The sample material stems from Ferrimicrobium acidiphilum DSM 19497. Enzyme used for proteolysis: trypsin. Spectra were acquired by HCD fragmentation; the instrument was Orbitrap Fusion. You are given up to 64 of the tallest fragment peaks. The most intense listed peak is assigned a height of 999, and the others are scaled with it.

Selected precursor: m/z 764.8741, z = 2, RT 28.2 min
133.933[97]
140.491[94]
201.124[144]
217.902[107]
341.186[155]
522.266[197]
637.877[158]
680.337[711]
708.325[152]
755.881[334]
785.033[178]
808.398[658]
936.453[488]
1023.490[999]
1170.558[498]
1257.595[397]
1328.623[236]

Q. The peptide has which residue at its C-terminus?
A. Arginine [R].

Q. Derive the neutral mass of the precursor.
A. Result 1527.734 Da; calc: (m/z − 1.00728) × 2.

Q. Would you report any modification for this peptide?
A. Negative.

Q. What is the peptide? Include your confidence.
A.
1. LSASFSQQGTAFER, high

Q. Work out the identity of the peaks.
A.
201.124 → b2
341.186 → b4-H2O
522.266 → y4
680.337 → y6
708.325 → y13 2+
808.398 → y7
936.453 → y8
1023.490 → y9
1170.558 → y10
1257.595 → y11
1328.623 → y12

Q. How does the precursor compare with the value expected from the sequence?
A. Theoretical m/z = 764.8732, thus error = +1.2 ppm.

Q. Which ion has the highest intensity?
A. At m/z 1023.490 the ion is y9, which denotes the last 9 residues (SQQGTAFER), charge 1+.

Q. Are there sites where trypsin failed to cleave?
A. Count: 0.